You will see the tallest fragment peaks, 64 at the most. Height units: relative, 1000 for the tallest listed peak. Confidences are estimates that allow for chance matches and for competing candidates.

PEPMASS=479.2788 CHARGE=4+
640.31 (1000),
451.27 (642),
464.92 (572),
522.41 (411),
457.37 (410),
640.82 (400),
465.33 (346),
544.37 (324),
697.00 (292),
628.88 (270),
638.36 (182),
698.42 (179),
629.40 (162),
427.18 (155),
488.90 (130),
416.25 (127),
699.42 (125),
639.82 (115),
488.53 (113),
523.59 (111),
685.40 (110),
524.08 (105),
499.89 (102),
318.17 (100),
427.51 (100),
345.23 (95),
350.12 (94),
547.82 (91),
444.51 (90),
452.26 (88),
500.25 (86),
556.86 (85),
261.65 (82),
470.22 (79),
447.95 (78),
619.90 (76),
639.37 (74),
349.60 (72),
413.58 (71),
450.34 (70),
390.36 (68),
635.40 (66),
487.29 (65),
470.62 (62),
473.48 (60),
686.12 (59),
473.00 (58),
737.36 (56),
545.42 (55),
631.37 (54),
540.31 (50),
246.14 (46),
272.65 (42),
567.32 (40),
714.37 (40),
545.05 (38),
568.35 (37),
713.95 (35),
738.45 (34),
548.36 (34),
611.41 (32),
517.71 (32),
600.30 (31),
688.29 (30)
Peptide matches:
1) [TMTpro]-THPDLPEGQLAK[TMTpro] 0.75
2) [TMTpro]-ATHVITGAGSGIGAAVAR selected as M+1 0.05
3) none of these 0.20
The evidence is split between these peptides.
Measured neutral mass: 1913.086 Da
Fragment ions (first sequence):
451.27,y1+ +K[TMTpro]
522.41,y2+ +A
261.65,y2++
635.40,y3+ +L
524.08,y7++
638.36,y9++ +DL
547.82,b7++
640.82,b9++ +GQ
697.00,b10++ +L
737.36,b4-H2O+
452.26,y1+ M+1
523.59,y2+ M+1
738.45,b4-H2O+ M+1

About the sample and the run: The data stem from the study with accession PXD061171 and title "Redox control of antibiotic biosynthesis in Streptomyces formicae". Taxonomy: Streptomyces formicae. Proteins were digested with trypsin. Tandem mass spectra were obtained on Orbitrap Eclipse by means of CID fragmentation. Fragments were measured at unit resolution, so match them within 0.5 m/z.